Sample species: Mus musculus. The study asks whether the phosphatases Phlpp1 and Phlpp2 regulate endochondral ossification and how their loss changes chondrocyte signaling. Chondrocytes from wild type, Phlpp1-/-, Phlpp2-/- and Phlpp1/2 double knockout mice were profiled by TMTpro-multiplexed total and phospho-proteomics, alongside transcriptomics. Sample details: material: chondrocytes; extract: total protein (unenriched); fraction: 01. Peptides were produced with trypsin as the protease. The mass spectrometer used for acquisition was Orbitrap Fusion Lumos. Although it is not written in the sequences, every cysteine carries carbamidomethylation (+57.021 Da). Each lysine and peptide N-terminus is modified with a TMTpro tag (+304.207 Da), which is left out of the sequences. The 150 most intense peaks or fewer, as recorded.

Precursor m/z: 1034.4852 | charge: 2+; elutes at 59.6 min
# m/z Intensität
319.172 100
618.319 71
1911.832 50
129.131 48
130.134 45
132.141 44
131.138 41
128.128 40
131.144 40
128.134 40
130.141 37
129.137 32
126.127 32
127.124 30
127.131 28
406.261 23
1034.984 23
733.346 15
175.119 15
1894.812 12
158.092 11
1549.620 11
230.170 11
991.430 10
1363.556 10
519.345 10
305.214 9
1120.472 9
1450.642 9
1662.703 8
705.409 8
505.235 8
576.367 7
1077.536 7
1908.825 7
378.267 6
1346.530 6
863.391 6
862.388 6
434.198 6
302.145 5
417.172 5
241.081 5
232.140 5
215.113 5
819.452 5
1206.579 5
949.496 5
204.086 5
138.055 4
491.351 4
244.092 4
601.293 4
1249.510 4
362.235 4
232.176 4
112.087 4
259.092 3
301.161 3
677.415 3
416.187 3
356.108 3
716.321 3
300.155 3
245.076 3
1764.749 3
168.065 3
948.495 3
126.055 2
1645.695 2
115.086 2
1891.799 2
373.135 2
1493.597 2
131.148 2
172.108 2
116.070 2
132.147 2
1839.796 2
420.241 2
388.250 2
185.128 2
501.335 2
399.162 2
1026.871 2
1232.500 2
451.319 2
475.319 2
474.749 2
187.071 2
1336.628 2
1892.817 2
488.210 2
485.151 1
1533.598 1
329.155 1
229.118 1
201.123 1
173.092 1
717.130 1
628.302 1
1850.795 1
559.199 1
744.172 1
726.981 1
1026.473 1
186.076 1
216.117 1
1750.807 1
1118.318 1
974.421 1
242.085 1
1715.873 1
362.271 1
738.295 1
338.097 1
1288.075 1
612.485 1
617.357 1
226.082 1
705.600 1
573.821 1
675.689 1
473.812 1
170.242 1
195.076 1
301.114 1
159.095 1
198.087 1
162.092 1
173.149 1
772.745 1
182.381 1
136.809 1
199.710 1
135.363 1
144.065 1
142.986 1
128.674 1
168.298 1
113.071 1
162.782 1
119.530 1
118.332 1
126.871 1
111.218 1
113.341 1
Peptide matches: {"TLGENEEEEDLADSGR": "99%"}
PTMs: only the fixed ones; Chemical formula: C77[13C]7H135N21[15N]2O37; Theoretical neutral mass: 2066.9565 Da; Precursor mass error: -0.3 ppm; Explained intensity: 81%; Neutral mass: 2066.956 Da
Assigned peaks:
175.119,y1 +R
232.140,y2 +G
319.172,y3 +S
434.198,y4 +D
505.235,y5 +A
618.319,y6 +L
733.346,y7 +D
862.388,y8 +E
991.430,y9 +E
1120.472,y10 +E
1249.510,y11 +E
1363.556,y12 +N
1549.620,y14 +GE
1662.703,y15 +L
406.261,b1 +T
519.345,b2 +L
576.367,b3 +G
705.409,b4 +E
819.452,b5 +N
948.495,b6 +E
1077.536,b7 +E
1206.579,b8 +E
1450.642,b10 +ED
158.092,y1-NH3
215.113,y2-NH3
301.161,y3-H2O
302.145,y3-NH3
416.187,y4-H2O
417.172,y4-NH3
488.210,y5-NH3
601.293,y6-NH3
716.321,y7-NH3
1232.500,y11-NH3
1346.530,y12-NH3
738.295,y13-NH3^2
501.335,b2-H2O
378.267,a1
491.351,a2
677.415,a4
185.128,int. LA
187.071,int. GE
201.123,int. DL-CO
226.082,int. EN-H2O
229.118,int. DL
241.081,int. EE-H2O
244.092,int. EN
245.076,int. ED
259.092,int. EE
300.155,int. LGE
301.114,int. GEN
373.135,int. ENE
112.087,immonium R-NH3
305.214,whole tag
126.127,tag reporter
127.124,tag reporter
127.131,tag reporter
128.128,tag reporter
128.134,tag reporter
129.131,tag reporter
129.137,tag reporter
130.134,tag reporter
130.141,tag reporter
131.138,tag reporter
131.144,tag reporter
131.148,tag reporter
132.141,tag reporter
132.147,tag reporter
159.095,y1-NH3 isotope
216.117,y2-NH3 isotope
242.085,int. EE-H2O isotope
863.391,y8 isotope